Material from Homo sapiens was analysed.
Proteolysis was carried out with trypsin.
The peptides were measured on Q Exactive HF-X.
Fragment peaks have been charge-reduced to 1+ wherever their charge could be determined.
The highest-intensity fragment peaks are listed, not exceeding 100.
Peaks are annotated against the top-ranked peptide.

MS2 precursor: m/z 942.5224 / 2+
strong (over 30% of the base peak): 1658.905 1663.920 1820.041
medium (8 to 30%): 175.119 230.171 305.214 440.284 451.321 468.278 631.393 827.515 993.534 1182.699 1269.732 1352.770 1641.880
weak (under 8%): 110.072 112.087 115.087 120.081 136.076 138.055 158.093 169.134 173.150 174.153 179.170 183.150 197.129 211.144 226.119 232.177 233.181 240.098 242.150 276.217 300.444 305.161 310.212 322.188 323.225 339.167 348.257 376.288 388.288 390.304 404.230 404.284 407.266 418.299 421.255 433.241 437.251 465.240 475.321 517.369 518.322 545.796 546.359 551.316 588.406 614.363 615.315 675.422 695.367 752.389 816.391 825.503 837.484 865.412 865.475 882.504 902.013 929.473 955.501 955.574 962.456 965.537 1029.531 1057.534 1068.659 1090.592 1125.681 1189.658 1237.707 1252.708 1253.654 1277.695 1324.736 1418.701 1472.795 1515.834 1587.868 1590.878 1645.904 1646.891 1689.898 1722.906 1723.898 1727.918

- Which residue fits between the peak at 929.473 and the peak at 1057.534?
  For a gap of 128.061, the match is glutamine (Q), with residue mass 128.059.

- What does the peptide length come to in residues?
  The peptide has 14 residues.

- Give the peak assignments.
  imm R-NH3 (112.09) | imm F (120.08) | imm Y (136.08) | y1-NH3 (158.09) | y1 (175.12) | y2-NH3 (305.16) | cleaved tag (305.21) | int(VPI) (310.21) | y2 (322.19) | y3-NH3 (404.23) | int(PVPI) (407.27) | y3 (421.26) | a1 (440.28) | b1 (468.28) | b2-CH4SO (551.32) | y5-NH3 (614.36) | b2 (615.32) | y5 (631.39) | b4-CH4SO (695.37) | b5-CH4SO (752.39) | b5 (816.39) | y7 (827.52) | b6-CH4SO (865.48) | b6 (929.47) | y8 (955.57) | b7-CH4SO (993.53) | a7 (1029.53) | b7 (1057.53) | y9 (1068.66) | b8-CH4SO (1090.59) | y10 (1125.68) | y11 (1182.70) | b9-CH4SO (1189.66) | y12-NH3 (1252.71) | b9 (1253.65) | y12 (1269.73) | y13-CH4SO (1352.77)

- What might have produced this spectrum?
    (tmtpro)-YM(ox)SGGLQPVPIVFR (0.99)

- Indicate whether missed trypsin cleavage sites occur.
  None were missed.

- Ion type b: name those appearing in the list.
  b1, b2, b5, b6, b7 and b9.